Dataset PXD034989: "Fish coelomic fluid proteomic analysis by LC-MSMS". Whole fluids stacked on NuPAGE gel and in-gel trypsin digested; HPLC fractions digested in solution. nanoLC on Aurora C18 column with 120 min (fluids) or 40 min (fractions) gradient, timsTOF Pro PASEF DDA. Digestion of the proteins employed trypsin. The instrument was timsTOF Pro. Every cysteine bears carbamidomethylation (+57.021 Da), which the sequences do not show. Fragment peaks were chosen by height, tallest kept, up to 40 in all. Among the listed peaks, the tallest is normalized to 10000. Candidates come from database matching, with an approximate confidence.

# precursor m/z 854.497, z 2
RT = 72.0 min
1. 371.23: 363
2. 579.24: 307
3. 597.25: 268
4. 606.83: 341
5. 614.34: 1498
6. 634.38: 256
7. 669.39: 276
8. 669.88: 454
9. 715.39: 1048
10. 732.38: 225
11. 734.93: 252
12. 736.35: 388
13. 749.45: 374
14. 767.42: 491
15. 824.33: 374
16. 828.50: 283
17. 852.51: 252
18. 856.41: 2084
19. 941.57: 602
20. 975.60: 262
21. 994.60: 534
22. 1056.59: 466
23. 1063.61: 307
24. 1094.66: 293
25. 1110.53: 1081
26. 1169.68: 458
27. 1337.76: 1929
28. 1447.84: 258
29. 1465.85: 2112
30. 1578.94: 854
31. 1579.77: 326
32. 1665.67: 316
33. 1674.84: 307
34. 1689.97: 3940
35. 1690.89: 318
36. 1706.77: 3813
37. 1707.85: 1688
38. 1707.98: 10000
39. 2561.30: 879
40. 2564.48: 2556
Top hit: EIKPALDLLTPIEQK (confidence 0.99)
Modified residues: none; Molecular formula: C78H134N18O24; Calculated mass: 1706.9818 Da; Intensity explained: 50%; Backbone bonds with an ion: 9 of 14; Stretches of unproven order: P4-A5, P11-K15
Fragment annotation: {"y5": 614.34, "y6": 715.39, "y7": 828.50, "y8": 941.57, "y9": 1056.59, "y10": 1169.68, "y12": 1337.76, "y12++": 669.39, "y13": 1465.85, "y14": 1578.94, "b3": 371.23, "b7": 767.42, "b10": 1094.66, "y13-H2O": 1447.84, "b6-H2O": 634.38, "b9-H2O": 975.60, "precursor": 1707.98}